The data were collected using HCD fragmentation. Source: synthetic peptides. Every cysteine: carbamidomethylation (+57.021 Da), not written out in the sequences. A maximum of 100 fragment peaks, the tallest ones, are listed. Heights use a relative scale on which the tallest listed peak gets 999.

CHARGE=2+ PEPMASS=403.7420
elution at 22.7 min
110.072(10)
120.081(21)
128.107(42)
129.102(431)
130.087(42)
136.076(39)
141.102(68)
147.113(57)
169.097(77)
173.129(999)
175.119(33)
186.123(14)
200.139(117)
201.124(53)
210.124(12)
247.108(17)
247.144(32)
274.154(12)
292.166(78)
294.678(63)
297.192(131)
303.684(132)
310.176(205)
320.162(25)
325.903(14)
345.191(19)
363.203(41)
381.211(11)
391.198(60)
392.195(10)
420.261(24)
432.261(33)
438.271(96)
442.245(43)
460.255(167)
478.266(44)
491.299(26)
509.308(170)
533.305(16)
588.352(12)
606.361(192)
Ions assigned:
ion	m/z
y1-H2O	129.102
y1-NH3	130.087
immonium Y	136.076
int PA-CO	141.102
y1	147.113
int PA	169.097
a2	173.129
int AK	200.139
b2	201.124
y2-H2O	292.166
int PAK	297.192
y5²⁺	303.684
y2	310.176
int AKY	363.203
y3-H2O	420.261
y3	438.271
int PAKY	460.255
y4-H2O	491.299
y4	509.308
y5	606.361
Likeliest peptide: SLPAKYK
Confidence: secure
PTMs: none
Chemical formula: C38H63N9O10
Calculated mass: 805.4698 Da
Backbone bonds with an ion: 5 of 6
Observed mass: 805.469 Da